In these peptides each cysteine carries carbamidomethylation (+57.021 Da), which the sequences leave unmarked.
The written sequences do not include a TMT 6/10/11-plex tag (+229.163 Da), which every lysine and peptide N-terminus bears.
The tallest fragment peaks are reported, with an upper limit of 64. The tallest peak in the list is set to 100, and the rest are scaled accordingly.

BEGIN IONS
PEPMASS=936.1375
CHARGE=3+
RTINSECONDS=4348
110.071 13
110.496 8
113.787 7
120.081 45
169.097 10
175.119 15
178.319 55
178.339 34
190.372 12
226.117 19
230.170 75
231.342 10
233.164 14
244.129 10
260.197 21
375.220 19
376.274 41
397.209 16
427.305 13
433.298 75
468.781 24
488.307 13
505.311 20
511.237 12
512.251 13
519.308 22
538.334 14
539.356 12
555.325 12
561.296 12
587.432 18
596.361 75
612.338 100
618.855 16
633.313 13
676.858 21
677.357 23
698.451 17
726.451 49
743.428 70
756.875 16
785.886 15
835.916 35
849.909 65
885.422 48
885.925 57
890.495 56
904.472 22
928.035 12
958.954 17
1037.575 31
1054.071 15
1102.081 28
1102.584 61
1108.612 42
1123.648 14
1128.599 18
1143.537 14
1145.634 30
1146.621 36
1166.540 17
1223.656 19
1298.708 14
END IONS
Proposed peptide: KYGETAN[Deamidated]ECGEAFFFYGK
P(correct): 90%
PTMs: deamidation on N7
Peaks accounted for:
m/z 612.338: b7^2
m/z 596.361: y3
m/z 433.298: y2
m/z 230.170: whole tag
m/z 743.428: y4
m/z 849.909: b11^2
m/z 885.925: b12^2 isotope
m/z 890.495: y5
m/z 885.422: b12^2
m/z 120.081: immonium F
m/z 1108.612: y7
m/z 376.274: y1
m/z 1037.575: y6
m/z 468.781: b4^2
m/z 677.357: b8^2 isotope
m/z 519.308: b5^2
m/z 676.858: b8^2
m/z 1223.656: b7
m/z 587.432: b1
m/z 958.954: b13^2
m/z 756.875: b9^2

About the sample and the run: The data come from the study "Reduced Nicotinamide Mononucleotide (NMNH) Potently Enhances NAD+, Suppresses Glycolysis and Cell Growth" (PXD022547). The sample was prepared from Homo sapiens. Conditions of this sample: material: cultured cells. Proteolytic enzyme: trypsin. Mass spectrometer Orbitrap Fusion Lumos, fragmentation HCD.